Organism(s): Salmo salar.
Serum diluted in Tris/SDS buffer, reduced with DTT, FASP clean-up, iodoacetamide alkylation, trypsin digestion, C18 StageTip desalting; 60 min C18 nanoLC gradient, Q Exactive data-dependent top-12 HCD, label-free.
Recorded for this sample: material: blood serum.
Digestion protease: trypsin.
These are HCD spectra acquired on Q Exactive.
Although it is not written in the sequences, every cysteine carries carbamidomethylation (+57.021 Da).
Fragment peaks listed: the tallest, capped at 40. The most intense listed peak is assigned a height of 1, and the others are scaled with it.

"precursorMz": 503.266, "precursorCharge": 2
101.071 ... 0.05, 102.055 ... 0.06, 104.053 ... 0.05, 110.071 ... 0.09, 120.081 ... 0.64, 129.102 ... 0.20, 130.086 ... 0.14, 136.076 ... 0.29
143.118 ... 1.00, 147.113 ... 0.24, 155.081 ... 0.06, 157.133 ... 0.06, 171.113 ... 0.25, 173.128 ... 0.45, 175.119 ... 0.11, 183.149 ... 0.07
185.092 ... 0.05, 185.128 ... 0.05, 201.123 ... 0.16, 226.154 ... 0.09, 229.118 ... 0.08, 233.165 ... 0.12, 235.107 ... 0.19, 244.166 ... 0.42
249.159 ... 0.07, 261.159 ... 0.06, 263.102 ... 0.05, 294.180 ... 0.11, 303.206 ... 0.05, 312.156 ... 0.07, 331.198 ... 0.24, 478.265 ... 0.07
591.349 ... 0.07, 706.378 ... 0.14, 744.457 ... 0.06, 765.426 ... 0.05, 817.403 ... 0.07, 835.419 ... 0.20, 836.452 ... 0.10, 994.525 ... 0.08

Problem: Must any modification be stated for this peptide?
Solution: None.

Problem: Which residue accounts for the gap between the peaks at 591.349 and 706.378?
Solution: The difference is 115.029, which corresponds to aspartate (D), residue mass 115.027.

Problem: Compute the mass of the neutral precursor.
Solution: 1004.517 Da, from (m/z − 1.00728) × 2.

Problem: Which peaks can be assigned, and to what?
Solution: {"y1": 147.113, "y2": 244.166, "y3": 331.198, "y4": 478.265, "y5": 591.349, "y6": 706.378, "y7": 835.419, "b2": 171.113, "y1-H2O": 129.102, "y1-NH3": 130.086, "y2-H2O": 226.154, "y7-H2O": 817.403, "a2": 143.118, "int SP": 185.092, "int DL-CO": 201.123, "int DL": 229.118, "int LF-CO": 233.165, "int FS": 235.107, "int LF": 261.159, "immonium E": 102.055, "immonium F": 120.081}

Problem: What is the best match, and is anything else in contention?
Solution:
1) GLEDLFSPK: 99%

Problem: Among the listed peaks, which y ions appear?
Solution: y1, y2, y3, y4, y5, y6 and y7.

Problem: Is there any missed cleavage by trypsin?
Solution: The peptide contains none.